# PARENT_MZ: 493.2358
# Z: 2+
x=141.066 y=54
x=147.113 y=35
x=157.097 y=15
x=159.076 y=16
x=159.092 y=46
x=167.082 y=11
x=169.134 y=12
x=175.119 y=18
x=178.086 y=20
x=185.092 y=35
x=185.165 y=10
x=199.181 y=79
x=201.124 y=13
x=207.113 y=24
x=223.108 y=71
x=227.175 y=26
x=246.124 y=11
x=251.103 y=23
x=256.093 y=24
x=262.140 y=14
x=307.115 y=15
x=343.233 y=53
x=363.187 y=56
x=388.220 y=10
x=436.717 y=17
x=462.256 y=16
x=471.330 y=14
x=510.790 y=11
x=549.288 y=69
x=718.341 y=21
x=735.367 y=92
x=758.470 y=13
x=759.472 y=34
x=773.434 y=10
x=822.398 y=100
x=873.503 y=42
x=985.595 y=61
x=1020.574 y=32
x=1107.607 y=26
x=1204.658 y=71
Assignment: YSWSVTDK
Estimated confidence: almost certain, 99%
Precursor error: +1.8 ppm
Matched intensity: 42%
Bond coverage: 7 of 7
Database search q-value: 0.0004
From protein: Spermatid perinuclear RNA-binding protein (Strbp, Q91WM1)
Organism: Mus musculus
Residues the ladder does not order: none
Annotated peaks:
147.113: y1
159.092: immonium W
201.124: internal VT
223.108: a2
251.103: b2
262.140: y2
363.187: y3
462.256: y4
549.288: y5
718.341: y6-NH3
735.367: y6
822.398: y7

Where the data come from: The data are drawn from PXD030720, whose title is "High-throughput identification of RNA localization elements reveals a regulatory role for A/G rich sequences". Origin (species): Mus musculus. The sample: material: RNA pull-down eluate from differentiated neuronal cell lysate; extract: desthiobiotinylated RNA affinity purification. The proteins were cleaved with trypsin. Instrument = Q Exactive HF. The peak lists were processed by MaxQuant, which moves fragments of known charge to their 1+ m/z.